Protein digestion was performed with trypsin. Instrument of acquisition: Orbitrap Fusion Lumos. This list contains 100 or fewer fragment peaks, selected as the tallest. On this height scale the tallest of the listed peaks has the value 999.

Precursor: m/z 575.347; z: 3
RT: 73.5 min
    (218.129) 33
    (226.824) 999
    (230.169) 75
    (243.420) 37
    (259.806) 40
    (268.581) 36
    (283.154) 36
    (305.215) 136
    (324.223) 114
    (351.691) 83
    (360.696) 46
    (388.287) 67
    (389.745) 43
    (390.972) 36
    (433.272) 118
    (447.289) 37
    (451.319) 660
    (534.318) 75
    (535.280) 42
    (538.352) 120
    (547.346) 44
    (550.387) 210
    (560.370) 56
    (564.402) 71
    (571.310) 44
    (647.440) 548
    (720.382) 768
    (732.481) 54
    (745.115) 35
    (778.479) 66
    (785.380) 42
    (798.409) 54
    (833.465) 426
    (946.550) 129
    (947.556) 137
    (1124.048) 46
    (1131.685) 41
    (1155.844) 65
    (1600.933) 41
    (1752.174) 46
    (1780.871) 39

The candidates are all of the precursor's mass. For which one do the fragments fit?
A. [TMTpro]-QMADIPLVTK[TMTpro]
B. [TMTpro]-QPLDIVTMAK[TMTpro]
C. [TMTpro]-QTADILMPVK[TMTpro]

The answer is [TMTpro]-QTADILMPVK[TMTpro], option C. Matching b and y ions: 2 for A, 2 for B and 11 for C.

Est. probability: 0.99
What each peak is:
451.319	y(1)+
550.387	y(2)+
647.440	y(3)+
324.223	y(3)++
778.479	y(4)+
389.745	y(4)++
433.272	b(1)+
534.318	b(2)+
720.382	b(4)+
833.465	b(5)+
946.550	b(6)+
305.215	intact tag
947.556	b(6)+ isotope